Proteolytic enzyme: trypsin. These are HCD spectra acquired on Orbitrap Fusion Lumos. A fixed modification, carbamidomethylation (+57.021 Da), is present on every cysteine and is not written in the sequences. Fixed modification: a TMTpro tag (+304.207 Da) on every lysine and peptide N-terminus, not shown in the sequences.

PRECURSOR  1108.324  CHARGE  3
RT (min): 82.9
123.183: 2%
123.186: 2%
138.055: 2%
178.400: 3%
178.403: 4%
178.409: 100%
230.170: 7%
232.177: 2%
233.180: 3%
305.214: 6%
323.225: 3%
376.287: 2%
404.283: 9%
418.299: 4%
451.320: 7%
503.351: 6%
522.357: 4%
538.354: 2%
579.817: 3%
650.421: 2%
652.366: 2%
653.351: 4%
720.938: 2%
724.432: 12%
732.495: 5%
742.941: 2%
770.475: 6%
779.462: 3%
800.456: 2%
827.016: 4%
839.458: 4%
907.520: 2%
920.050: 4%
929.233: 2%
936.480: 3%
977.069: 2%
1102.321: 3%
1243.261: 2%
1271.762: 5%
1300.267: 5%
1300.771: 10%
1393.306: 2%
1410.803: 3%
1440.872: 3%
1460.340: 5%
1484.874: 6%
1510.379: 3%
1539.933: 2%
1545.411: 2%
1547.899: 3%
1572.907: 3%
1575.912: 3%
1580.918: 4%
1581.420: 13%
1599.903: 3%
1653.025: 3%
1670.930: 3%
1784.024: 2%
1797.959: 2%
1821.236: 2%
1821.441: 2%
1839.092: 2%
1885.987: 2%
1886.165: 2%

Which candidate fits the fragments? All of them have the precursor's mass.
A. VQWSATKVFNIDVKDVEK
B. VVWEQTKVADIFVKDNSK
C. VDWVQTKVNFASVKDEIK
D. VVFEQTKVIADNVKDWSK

Result: D, VVFEQTKVIADNVKDWSK.

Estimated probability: 99%
Fragment assignments:
724.432	y3
1300.771	b15^2+i
404.283	b1
451.320	y1
305.214	whole tag
503.351	b2
1484.874	y7
770.475	b8^2
1300.267	b15^2
1460.340	y17^2
1271.762	y5
920.050	b11^2
827.016	b9^2
839.458	y4
1440.872	b7
1410.803	y16^2
779.462	b4
1102.321	p-H2O^3
1599.903	y8
1670.930	y9
1653.025	b9
742.941	y7^2
650.421	b3
907.520	b5
1393.306	b16^2
1839.092	b11
538.354	y2
1784.024	y10
1539.933	b8
720.938	b7^2
977.069	b12^2
800.456	y8^2
376.287	a1